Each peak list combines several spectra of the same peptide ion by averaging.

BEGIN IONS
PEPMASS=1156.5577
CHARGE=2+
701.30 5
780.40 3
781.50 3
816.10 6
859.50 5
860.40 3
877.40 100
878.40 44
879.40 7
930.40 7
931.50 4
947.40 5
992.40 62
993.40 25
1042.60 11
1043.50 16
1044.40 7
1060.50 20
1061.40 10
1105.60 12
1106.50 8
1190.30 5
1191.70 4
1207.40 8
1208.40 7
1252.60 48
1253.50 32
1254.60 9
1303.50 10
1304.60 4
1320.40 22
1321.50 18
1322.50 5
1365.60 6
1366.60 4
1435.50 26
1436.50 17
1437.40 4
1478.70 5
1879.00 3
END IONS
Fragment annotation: y7 at 780.40 | y8 at 877.40 | y9 at 992.40 | y10 at 1105.60 | y11 at 1252.60 | y12 at 1365.60 | y13 at 1478.70 | b8 at 947.40 | b9 at 1060.50 | b10 at 1207.40 | b11 at 1320.40 | b12 at 1435.50 | y8-H2O at 859.50 | b6-H2O at 701.30 | b7-H2O at 816.10 | b8-NH3 at 930.40 | b9-H2O at 1042.60 | b9-NH3 at 1043.50 | b10-NH3 at 1190.30 | b11-NH3 at 1303.50 | y8 isotope at 878.40 | b8-NH3 isotope at 931.50 | y9 isotope at 993.40 | b9-NH3 isotope at 1044.40 | b9 isotope at 1061.40 | y10 isotope at 1106.50 | b10 isotope at 1208.40 | y11 isotope at 1253.50 | b11-NH3 isotope at 1304.60 | b11 isotope at 1321.50 | y12 isotope at 1366.60 | b12 isotope at 1436.50
ID: EANEQFDLIFIDPPTFSNSK
Chance of being right: 0.90
Modifications: none; Explained intensity: 94%; Order not shown by the fragments: E1-D7, P14-K20

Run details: Organism: Escherichia coli. MS/MS fragmentation: CID. Fragments were measured at unit resolution, so match them within 0.5 m/z.